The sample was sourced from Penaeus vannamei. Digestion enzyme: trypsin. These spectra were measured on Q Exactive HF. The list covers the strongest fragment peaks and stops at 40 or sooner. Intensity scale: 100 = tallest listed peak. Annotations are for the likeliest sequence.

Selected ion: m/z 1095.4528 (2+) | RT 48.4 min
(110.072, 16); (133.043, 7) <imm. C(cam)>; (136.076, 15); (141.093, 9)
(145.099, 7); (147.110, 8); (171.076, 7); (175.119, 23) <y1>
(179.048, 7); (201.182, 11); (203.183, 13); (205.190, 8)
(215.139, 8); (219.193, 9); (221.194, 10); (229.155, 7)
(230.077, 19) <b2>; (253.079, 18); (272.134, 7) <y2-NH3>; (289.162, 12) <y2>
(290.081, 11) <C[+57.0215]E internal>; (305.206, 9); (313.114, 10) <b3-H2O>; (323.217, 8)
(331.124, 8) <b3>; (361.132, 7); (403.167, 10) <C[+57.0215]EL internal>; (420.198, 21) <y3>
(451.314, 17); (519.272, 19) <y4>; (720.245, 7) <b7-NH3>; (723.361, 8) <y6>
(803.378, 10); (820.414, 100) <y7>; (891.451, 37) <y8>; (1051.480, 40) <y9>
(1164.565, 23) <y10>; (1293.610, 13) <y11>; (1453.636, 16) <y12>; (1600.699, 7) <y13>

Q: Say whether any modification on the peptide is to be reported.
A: Yes; carbamidomethylation on C8 and carbamidomethylation on C11.

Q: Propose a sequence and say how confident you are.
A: DNTSGDFC[+57.0215]ELC[+57.0215]APGFVMNR
Estimated confidence: very strong, 99%
Other contenders: none

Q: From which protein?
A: Putative basement membrane-specific heparan sulfate proteoglycan core protein isoform X11 (C7M84_005268, A0A3R7SUV3), residues 257 to 275.

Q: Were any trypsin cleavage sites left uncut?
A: Missed sites: 0.

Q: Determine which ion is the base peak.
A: m/z 820.414 is y7: the last 7 residues (PGFVMNR), charge 1+.